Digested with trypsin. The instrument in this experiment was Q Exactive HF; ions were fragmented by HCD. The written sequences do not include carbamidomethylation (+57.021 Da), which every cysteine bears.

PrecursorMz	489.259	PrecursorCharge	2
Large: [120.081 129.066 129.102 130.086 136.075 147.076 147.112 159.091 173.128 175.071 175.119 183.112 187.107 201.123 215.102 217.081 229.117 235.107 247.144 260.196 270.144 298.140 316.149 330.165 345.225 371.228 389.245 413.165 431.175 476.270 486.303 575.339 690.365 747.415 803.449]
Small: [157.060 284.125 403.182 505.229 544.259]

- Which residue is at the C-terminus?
  K, lysine.

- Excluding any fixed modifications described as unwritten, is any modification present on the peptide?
  Negative.

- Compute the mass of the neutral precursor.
  976.503 Da, calculated as (m/z − 1.00728) × 2.

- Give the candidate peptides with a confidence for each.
  SSLDVSELK, 0.99

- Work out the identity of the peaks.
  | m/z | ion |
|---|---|
| 147.112 | y1 |
| 260.196 | y2 |
| 476.270 | y4 |
| 575.339 | y5 |
| 690.365 | y6 |
| 803.449 | y7 |
| 175.071 | b2 |
| 403.182 | b4 |
| 129.102 | y1-H2O |
| 130.086 | y1-NH3 |
| 371.228 | y3-H2O |
| 157.060 | b2-H2O |
| 270.144 | b3-H2O |
| 147.076 | a2 |
| 173.128 | internal-SL-CO |
| 183.112 | internal-SL-H2O |
| 187.107 | internal-VS |
| 201.123 | internal-SL |
| 215.102 | internal-DV |
| 217.081 | internal-SE |
| 229.117 | internal-LD |
| 298.140 | internal-SLD-H2O |
| 316.149 | internal-SLD |
| 330.165 | internal-SEL |
| 431.175 | internal-DVSE |

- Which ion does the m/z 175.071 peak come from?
  At m/z 175.071 the ion is b2, which denotes the first 2 residues (SS), charge 1+.